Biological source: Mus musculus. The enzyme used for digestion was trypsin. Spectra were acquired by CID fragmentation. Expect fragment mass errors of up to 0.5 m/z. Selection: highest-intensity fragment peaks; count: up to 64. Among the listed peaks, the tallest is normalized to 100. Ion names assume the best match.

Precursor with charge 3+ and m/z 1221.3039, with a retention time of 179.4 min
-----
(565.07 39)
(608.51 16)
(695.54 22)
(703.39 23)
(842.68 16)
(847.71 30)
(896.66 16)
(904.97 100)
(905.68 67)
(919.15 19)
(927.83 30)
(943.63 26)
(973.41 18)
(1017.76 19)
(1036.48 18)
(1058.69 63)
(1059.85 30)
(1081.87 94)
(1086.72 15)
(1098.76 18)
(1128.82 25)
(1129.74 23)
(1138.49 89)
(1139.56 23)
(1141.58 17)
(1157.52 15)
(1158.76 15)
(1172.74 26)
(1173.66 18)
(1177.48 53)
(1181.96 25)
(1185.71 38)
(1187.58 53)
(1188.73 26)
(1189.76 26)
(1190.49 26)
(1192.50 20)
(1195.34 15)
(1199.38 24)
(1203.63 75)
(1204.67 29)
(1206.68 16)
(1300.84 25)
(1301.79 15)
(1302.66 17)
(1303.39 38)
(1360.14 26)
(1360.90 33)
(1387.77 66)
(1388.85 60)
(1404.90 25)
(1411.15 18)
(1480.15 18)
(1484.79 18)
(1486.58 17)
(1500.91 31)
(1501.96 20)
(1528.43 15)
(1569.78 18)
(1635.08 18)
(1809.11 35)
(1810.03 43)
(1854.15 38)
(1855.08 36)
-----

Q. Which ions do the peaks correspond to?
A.
608.51 y3 +TMK[TMT6plex]
695.54 y4 +S
842.68 y5 +F
943.63 y6 +T
1058.69 y7 +D
1187.58 y8 +E
1300.84 y9 +L
1387.77 y10 +S
1500.91 y11 +L
1854.15 y14 +PQQ
927.83 y14 2+
1360.90 y21 2+
1128.82 b6
565.07 b6 2+
1404.90 b8 +YL
703.39 b8 2+
847.71 b10 2+ +C[Carbamidomethyl]E
1809.11 b11 +D
904.97 b11 2+
1017.76 b13 2+ +PQ
1081.87 b14 2+ +Q
1138.49 b15 2+ +L
1181.96 b16 2+ +S
1302.66 b18 2+ +LE
1411.15 b20 2+ +DT
1172.74 b16-H2O 2+
1635.08 b24-H2O 2+
1059.85 y7 isotope
1188.73 y8 isotope
1301.79 y9 isotope
1388.85 y10 isotope
1501.96 y11 isotope
1810.03 b11 isotope
1855.08 y14 isotope

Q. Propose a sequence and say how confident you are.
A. [TMT6plex]-K[TMT6plex]LELADYLC[Carbamidomethyl]EDPQQLSLEDTFSTMK[TMT6plex] (secure, 99%)

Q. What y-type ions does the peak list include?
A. y3, y4, y5, y6, y7, y8, y9, y10, y11, y14 and y21.

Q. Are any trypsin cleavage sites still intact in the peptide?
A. 1; cleavage was missed after K1.

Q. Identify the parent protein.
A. Inverted formin-2 (Inf2, Q0GNC1), residues 923 to 947.

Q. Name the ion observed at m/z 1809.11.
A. m/z 1809.11 represents b11, namely the first 11 residues (KLELADYLCED), charge 1+.